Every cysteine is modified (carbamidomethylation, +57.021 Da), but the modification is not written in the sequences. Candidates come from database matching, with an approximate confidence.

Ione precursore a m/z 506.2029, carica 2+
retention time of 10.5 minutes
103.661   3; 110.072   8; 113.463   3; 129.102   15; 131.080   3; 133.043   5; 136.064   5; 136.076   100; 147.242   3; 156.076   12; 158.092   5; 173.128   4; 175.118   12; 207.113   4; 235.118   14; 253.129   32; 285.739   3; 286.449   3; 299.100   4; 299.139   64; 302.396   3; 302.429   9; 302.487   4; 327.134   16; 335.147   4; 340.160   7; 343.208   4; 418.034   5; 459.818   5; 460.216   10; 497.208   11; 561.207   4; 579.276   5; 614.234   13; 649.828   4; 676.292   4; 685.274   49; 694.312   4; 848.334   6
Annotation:
156.076 y1 +H
253.129 y2 +P
340.160 y3 +S
614.234 y6 +GGC
685.274 y7 +A
848.334 y8 +Y
327.134 b2 +YY
235.118 y2-H2O
299.139 a2
110.072 immonium H
133.043 immonium C(cam)
136.076 immonium Y
Possible sequences:
1. YYAGGCSPH (prob. 0.99)
Matched intensity: 69% | Cleavages seen: 6 of 8 | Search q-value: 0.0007 | Source protein: Complement component C8 beta chain (C8B, P07358) | Residues: 195-203 | Termini: one end was not made by the enzyme | Residues whose order the peaks leave open: G4-C6

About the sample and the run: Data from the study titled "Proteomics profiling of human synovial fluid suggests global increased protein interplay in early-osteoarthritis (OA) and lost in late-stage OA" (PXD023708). The sample material stems from Homo sapiens. Sample conditions: material: synovial fluid; clinical group: knee osteoarthritis. The proteins were cleaved with trypsin. Mass spectrometer: Q Exactive HF-X. Fragmentation method: HCD.